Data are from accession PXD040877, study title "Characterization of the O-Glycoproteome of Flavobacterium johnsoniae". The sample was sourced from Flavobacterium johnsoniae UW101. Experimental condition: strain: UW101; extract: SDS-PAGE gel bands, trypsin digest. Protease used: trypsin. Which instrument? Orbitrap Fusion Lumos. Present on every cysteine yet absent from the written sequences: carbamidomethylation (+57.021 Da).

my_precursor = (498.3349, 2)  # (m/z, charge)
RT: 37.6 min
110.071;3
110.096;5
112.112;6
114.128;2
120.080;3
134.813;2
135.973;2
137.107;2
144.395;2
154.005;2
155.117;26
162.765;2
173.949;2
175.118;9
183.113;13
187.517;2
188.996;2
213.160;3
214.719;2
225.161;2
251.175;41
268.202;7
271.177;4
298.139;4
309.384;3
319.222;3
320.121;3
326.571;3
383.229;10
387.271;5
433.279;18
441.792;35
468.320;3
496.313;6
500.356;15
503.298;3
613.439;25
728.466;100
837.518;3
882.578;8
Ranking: unknown